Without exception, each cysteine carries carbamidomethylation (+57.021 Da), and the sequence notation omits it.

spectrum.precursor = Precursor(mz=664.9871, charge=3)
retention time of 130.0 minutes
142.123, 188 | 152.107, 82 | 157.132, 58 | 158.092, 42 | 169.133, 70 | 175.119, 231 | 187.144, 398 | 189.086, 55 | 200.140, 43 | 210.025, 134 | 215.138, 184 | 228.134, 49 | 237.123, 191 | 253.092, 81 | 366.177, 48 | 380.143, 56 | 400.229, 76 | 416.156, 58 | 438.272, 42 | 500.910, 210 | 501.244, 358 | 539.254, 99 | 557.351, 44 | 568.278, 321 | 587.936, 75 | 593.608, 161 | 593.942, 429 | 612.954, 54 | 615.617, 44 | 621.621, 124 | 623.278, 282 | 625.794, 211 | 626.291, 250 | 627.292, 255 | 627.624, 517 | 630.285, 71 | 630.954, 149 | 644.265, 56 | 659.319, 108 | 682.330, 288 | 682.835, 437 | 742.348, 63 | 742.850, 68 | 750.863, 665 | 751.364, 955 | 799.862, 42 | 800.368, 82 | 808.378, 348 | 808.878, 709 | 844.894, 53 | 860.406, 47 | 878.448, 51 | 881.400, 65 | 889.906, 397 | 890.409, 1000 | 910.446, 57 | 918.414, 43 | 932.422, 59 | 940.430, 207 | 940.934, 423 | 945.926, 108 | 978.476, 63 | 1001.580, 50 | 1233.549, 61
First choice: LTYDHLDQLRDWMMR, high, 99%
Elemental formula: C87H133N25O25S2
Calculated mass: 1991.9346 Da
Precursor mass error: +2.4 ppm
Measured neutral mass: 1991.939 Da
Order taken from the database: Q8-D11, W12-M14
Ion assignments: 175.119 y1+ +R | 623.278 y4+ +WMM | 568.278 y8++ | 625.794 y9++ +D | 682.330 y10++ +L | 750.863 y11++ +H | 808.378 y12++ +D | 539.254 y12+++ | 889.906 y13++ +Y | 593.608 y13+++ | 940.430 y14++ +T | 627.292 y14+++ | 215.138 b2+ +LT | 630.285 b5+ +YDH | 158.092 y1-NH3+ | 1233.549 y9-NH3+ | 742.348 y11-NH3++ | 799.862 y12-NH3++ | 881.400 y13-NH3++ | 187.144 a2+ | 366.177 DHL internal | 380.143 TYD internal | 416.156 YDH internal | 626.291 y9++ iso1 | 627.624 y14+++ iso1 | 682.835 y10++ iso1 | 742.850 y11-NH3++ iso1 | 751.364 y11++ iso1 | 940.934 y14++ iso1

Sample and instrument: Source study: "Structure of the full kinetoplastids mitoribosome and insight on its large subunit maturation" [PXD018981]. Species listed for the study: Leishmania tarentolae and Trypanosoma cruzi cruzi. Digestion protease: trypsin. Mass spectrometer: Q Exactive.